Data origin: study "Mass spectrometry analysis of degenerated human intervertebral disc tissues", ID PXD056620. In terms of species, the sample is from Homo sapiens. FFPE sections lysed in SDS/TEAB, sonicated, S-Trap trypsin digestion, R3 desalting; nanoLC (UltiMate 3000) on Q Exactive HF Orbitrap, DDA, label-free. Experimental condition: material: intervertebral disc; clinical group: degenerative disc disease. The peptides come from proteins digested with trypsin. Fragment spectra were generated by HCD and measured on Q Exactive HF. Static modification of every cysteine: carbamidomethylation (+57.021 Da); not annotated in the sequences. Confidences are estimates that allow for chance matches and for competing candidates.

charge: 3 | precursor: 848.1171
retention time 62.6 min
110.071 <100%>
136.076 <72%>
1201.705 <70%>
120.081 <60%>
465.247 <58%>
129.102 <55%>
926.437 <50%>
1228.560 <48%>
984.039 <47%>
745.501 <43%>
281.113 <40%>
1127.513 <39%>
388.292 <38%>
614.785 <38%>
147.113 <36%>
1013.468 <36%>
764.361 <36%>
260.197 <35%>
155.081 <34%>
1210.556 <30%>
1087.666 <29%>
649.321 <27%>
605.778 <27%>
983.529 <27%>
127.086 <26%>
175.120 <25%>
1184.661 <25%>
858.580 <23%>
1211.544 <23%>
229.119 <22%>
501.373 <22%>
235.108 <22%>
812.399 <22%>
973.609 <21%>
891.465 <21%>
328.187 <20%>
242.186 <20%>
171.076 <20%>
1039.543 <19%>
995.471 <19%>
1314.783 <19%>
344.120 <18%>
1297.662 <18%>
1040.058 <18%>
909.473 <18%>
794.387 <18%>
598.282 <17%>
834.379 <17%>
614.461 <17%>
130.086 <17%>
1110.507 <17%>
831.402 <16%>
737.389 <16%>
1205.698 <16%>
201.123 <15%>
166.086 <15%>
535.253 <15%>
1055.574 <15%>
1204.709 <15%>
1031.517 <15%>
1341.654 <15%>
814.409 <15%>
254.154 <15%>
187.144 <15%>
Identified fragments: imm(H) (110.071); y1-18 (129.102); y1-17 (130.086); imm(Y) (136.076); y1 (147.113); a2 (201.123); b2 (229.119); y2-18 (242.186); y2 (260.197); b3 (328.187); internal-NND (344.120); y3 (388.292); b4 (465.247); y4 (501.373); b11-18(2+) (605.778); y5 (614.461); b11(2+) (614.785); y6 (745.501); b7-18 (794.387); b7 (812.399); y7 (858.580); b8 (926.437); y8 (973.609); b9 (1013.468); y18(2+) (1039.543); y9 (1087.666); b10 (1127.513); y10-17 (1184.661); y10 (1201.705); b11-18 (1210.556); b11-17 (1211.544); b11 (1228.560); y11 (1314.783); b12 (1341.654)
Sequences that fit:
1. (+27.99)-SIVHPSYNSNTLNNDIMLIKLK (more likely than not)
2. S(+27.99)IVHPSYNSNTLNNDIMLIKLK (less likely)
Localization is not certain.